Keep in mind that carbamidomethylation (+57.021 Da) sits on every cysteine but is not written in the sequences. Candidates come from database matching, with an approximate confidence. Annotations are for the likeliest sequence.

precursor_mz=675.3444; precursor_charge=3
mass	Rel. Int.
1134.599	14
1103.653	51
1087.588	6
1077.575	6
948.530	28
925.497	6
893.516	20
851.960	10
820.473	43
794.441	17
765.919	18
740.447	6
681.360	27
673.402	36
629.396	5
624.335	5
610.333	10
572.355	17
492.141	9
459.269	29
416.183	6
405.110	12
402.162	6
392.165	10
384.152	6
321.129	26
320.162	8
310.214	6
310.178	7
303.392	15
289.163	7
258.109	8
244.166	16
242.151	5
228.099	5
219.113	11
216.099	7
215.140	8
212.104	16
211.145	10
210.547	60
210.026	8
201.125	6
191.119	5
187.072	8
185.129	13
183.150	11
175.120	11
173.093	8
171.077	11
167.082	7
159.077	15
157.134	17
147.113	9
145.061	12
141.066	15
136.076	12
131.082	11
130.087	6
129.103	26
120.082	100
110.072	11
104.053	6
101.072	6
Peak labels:
y1-H2O: 129.10
y1-NH3: 130.09
a2: 131.08
immonium Y: 136.08
b2-H2O: 141.07
y1: 147.11
b2: 159.08
b3-H2O: 212.10
y2: 310.18
int. PIV: 310.21
int. CED: 405.11
int. SCED: 492.14
y5: 624.34
y6: 681.36
y7: 794.44
y8: 893.52
y10: 1103.65
Top candidate: GTASSCEDIPIVIGGKEYK 90%
Elemental formula: C87H142N22O31S
Error: +9.0 ppm
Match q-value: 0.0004
Protein match: Multifunctional fusion protein (P5CDh1, Q8T3P0)
Residues: 65-83
Order not fixed by the main ion series: G1-T2, A3-I9, P10-I11, G15-E17
Further peaks fit a co-eluting peptide: SGAGEQFTLGLNR [z=2] - b2 145.06, y1 175.12, b3 216.10, y2 289.16, b5 402.16, y4 459.27, y5 572.36, y6 673.40, y7 820.47, y8 948.53, y9 1077.58, y10 1134.60

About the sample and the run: Source organism: Drosophila melanogaster. The digestion used trypsin. The experiment used HCD for fragmentation.